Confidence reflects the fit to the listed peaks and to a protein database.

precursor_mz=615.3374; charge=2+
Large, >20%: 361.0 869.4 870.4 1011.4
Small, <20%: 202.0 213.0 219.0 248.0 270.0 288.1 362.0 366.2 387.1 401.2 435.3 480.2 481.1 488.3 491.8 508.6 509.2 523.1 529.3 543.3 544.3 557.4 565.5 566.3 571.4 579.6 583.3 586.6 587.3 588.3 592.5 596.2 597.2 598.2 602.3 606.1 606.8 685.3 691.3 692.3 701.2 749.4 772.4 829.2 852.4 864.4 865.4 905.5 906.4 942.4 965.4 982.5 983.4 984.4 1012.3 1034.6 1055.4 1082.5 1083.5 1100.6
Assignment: SC(cam)LPGVSQLLR (confidence 0.99)
Chemical formula: C52H92N16O16S
Bonds covered: 7 of 10
Precursor neutral mass: 1228.660 Da
Residues the ladder does not order: S1-C2, G5-S7
Fragment matches: 869.4 (y8), 870.4 (y8 iso1), 361.0 (b3), 270.0 (y2-H2O), 606.1 (precursor-H2O 2+), 982.5 (y9), 491.8 (y9 2+), 248.0 (b2), 983.4 (y9 iso1), 435.3 (y8 2+), 942.4 (b9), 1055.4 (b10), 288.1 (y2), 596.2 (b6-H2O), 529.3 (y4), 772.4 (y7), 362.0 (b3 iso1), 852.4 (y8-NH3), 701.2 (b7), 401.2 (y3)

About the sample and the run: Recorded for this sample: run type: standard; material: synthetic tryptic peptide pool. Spectra from Orbitrap Fusion ETD, fragmentation method CID. Fragment tolerance: 0.5 m/z. The sample consists of synthetic peptides.